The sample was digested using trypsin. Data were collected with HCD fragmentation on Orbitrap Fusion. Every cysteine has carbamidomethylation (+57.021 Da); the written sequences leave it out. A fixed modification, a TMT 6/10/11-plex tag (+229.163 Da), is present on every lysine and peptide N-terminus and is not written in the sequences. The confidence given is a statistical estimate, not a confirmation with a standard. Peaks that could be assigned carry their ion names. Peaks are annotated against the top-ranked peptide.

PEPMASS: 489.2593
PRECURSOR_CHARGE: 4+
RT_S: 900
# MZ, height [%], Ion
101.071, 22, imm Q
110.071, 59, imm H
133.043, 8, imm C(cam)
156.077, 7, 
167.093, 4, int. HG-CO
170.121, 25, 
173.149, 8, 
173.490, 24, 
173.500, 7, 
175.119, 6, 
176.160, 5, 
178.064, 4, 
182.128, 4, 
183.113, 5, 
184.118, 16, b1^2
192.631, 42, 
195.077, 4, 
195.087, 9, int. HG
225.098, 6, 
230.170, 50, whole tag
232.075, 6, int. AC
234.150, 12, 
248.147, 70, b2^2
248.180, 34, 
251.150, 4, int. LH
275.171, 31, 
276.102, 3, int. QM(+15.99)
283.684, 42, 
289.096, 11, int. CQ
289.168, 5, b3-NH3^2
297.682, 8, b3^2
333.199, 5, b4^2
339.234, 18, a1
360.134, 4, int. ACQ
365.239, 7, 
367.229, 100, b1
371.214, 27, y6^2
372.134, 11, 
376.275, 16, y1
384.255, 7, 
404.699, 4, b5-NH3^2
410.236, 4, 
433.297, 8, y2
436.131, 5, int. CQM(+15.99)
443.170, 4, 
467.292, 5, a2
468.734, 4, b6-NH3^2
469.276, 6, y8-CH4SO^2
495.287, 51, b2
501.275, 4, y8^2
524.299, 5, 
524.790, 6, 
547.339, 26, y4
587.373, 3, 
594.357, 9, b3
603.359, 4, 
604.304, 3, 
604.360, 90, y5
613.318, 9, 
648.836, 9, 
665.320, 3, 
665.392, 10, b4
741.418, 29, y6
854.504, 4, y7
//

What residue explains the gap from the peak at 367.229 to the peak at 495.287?
Between the peaks lies a gap of 128.058, matching glutamine (Q), for which the residue mass is 128.059.

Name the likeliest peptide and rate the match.
HQVACQM(+15.99)LHGGGGK
Estimated confidence: 99%